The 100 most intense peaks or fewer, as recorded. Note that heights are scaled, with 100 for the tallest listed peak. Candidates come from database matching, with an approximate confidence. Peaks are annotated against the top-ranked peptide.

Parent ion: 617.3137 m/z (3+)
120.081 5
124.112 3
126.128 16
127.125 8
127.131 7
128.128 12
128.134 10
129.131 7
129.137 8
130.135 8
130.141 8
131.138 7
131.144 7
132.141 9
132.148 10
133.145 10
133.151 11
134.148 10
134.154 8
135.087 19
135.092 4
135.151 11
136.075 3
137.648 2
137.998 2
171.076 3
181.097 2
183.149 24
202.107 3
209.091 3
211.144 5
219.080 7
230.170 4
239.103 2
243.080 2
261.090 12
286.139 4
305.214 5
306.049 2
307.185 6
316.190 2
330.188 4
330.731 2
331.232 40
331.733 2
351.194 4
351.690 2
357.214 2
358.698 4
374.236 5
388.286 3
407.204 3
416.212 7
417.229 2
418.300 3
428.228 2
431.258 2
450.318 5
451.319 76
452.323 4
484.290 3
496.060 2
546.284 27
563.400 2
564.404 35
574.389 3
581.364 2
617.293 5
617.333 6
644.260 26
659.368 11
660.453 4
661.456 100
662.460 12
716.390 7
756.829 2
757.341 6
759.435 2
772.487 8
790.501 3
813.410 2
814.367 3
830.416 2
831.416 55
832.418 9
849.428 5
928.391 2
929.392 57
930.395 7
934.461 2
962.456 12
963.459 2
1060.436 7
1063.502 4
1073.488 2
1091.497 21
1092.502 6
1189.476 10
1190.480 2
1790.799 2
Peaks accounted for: 451.319: y(1); 564.404: y(2); 661.456: y(3); 331.232: y(3)^2+; 790.501: y(4); 644.260: b(3); 757.341: b(4); 814.367: b(5); 929.392: b(6); 1060.436: b(7); 1189.476: b(8); 772.487: y(4)-18; 431.258: b(2)-98; 546.284: b(3)-98; 659.368: b(4)-98; 716.390: b(5)-98; 831.416: b(6)-98; 962.456: b(7)-98; 1091.497: b(8)-98; 183.149: int PL-28; 211.144: int PL; 243.080: int ME-18; 261.090: int ME; 286.139: int GDL; 305.214: cleaved tag; 126.128: reporter ion; 127.125: reporter ion; 127.131: reporter ion; 128.128: reporter ion; 128.134: reporter ion; 129.131: reporter ion; 129.137: reporter ion; 130.135: reporter ion; 130.141: reporter ion; 131.138: reporter ion; 131.144: reporter ion; 132.141: reporter ion; 132.148: reporter ion; 133.145: reporter ion; 133.151: reporter ion; 134.148: reporter ion; 134.154: reporter ion; 135.151: reporter ion; 331.733: y(3)^2+ isotope; 452.323: y(1) isotope; 662.460: y(3) isotope; 832.418: b(6)-98 isotope; 930.395: b(6) isotope; 963.459: b(7)-98 isotope; 1092.502: b(8)-98 isotope; 1190.480: b(8) isotope
Interpretation: (tmtpro)-S(ph)GDLGDMEPLK(tmtpro)
Probability correct: 0.99
Modified residues: a TMTpro tag on the N-terminus, phosphorylation on S1 and a TMTpro tag on K11
Theoretical neutral mass: 1848.9190 Da
Precursor error: +0.2 ppm
Intensity explained: 82%
Bond coverage: 8 of 10
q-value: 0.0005
From protein: Catenin delta-1 (CTNND1, O60716)
Position in protein: 920-930
Organism: Homo sapiens
Neutral mass: 1848.919 Da
Stretches of unproven order: S1-D3

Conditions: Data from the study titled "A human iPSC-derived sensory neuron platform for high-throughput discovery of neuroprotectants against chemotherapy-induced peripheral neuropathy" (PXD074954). Material from Homo sapiens was analysed. Recorded for this sample: run type: fraction series; extract: Fe-NTA phosphopeptide enrichment; fraction: 23. The proteins were cleaved with trypsin. Acquisition details: instrument Orbitrap Ascend, fragmentation HCD.